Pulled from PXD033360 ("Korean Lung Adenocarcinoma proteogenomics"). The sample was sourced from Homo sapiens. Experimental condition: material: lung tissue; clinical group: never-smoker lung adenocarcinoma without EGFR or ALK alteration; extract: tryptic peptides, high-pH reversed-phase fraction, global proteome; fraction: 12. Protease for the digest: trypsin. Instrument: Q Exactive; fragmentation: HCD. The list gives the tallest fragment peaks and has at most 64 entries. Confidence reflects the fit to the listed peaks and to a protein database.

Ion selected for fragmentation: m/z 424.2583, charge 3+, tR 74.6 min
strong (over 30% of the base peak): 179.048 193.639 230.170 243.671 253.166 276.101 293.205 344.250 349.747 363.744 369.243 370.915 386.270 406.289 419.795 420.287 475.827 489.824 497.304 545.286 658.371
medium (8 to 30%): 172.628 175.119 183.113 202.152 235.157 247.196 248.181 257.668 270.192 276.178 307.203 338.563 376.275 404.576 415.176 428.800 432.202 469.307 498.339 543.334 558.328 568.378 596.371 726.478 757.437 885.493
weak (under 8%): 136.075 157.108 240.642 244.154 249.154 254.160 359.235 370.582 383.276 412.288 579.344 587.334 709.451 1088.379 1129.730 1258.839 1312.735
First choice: [TMT6plex]-RQVLIRPC[Carbamidomethyl]
Confidence: 99%
Also possible: nothing close
Modifications: a TMT 6/10/11-plex tag on the N-terminus and carbamidomethylation on C8
Formula: C52[13C]4H100N17[15N]O13S
Calculated monoisotopic mass: 1269.7543 Da
Mass error: -0.9 ppm
Share of listed intensity explained: 56%
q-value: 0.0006
Protein match: Small ribosomal subunit protein uS8 (RPS15A, P62244)
Protein's organism: Homo sapiens
Precursor neutral mass: 1269.753 Da
Termini: one end was not made by the enzyme
Residues the ladder does not order: none
Fragment assignments:
* 179.05 = y(1)
* 193.64 = b(1) 2+
* 230.17 = whole tag
* 249.15 = b(2)-NH3 2+
* 254.16 = internal RP
* 257.67 = b(2) 2+
* 270.19 = internal IR
* 276.10 = y(2)
* 307.20 = b(3) 2+
* 363.74 = b(4) 2+
* 383.28 = internal LIR
* 386.27 = b(1)
* 415.18 = y(3)-NH3
* 420.29 = b(5) 2+
* 432.20 = y(3)
* 489.82 = b(6)-NH3 2+
* 497.30 = b(2)-NH3
* 498.34 = b(6) 2+
* 545.29 = y(4)
* 596.37 = b(3)-NH3
* 658.37 = y(5)
* 709.45 = b(4)-NH3
* 726.48 = b(4)
* 757.44 = y(6)
* 885.49 = y(7)